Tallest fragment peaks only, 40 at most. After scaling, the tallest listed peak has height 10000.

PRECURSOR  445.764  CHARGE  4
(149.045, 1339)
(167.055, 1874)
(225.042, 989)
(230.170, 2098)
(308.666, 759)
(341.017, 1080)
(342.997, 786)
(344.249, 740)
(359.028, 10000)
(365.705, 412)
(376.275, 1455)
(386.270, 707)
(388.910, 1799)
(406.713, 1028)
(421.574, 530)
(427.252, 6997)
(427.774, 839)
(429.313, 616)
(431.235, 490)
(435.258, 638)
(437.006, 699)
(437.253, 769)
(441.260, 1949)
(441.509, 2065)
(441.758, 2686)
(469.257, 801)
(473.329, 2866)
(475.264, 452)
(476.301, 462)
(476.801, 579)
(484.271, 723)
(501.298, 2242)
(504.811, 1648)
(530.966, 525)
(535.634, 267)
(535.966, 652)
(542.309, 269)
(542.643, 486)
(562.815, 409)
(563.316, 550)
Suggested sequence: [TMT6plex]-RDDRGPPQRPK[TMT6plex] (0.99)
Modifications: a TMT 6/10/11-plex tag on the N-terminus and a TMT 6/10/11-plex tag on K11; Molecular formula: C70[13C]8H132N24[15N]2O21; Theoretical neutral mass: 1779.0269 Da; Explained intensity: 54%; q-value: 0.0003; Source protein: Eukaryotic translation initiation factor 4B (EIF4B, P23588); Residues whose order the peaks leave open: P7-R9
Interpreted peaks:
  230.170 tag ion
  308.666 b3++
  376.275 y1
  386.270 b1
  388.910 y8+++
  406.713 b5-NH3++
  427.252 y9+++
  427.774 y5++
  441.260 prec-H2O++++
  441.509 prec-NH3++++
  441.758 prec-NH3++++ M+1
  473.329 y2
  476.301 y6++
  484.271 b2-NH3
  501.298 b2
  504.811 y7++

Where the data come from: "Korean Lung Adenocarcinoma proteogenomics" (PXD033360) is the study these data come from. Taxonomy: Homo sapiens. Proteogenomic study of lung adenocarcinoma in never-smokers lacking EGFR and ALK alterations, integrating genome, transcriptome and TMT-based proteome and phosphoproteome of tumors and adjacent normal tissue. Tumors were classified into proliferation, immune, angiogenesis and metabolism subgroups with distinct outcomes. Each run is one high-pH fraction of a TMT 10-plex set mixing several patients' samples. Digestion: trypsin. Setup: Q Exactive, HCD.